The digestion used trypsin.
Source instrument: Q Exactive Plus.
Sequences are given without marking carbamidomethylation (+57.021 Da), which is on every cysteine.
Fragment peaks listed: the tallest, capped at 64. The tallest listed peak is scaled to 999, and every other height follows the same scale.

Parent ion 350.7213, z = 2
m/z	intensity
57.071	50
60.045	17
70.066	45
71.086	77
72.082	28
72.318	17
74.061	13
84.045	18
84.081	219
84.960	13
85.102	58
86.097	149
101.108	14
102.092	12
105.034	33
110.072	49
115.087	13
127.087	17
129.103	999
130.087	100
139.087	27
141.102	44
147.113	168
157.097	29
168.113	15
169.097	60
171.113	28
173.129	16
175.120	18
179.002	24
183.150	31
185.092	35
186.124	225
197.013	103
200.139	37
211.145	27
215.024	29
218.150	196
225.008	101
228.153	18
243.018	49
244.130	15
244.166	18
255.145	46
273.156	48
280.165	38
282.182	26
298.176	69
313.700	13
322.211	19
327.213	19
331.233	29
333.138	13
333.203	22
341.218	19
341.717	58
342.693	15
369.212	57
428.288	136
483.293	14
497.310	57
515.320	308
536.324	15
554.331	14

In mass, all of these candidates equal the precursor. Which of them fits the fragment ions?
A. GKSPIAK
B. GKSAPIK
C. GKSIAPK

A fits best. Looking at matched b and y ions, we get 10 for A, 7 for B and 8 for C.

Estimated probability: 0.99
Peak identities: S immonium 60.045 | P immonium 70.066 | K-NH3 immonium 84.081 | L/I immonium 86.097 | K immonium 101.108 | y1-H2O 129.103 | y1-NH3 130.087 | y1 147.113 | b2-H2O 168.113 | b2-NH3 169.097 | b2 186.124 | y2-H2O 200.139 | y2 218.150 | b3-H2O 255.145 | b3 273.156 | internal SPI-H2O 280.165 | internal PIA 282.182 | internal SPI 298.176 | y6-NH3++ 313.700 | y6++ 322.211 | y3 331.233 | prec-H2O++ 341.717 | internal SPIA 369.212 | y4 428.288 | b5 483.293 | y5-H2O 497.310 | y5 515.320 | b6-H2O 536.324 | b6 554.331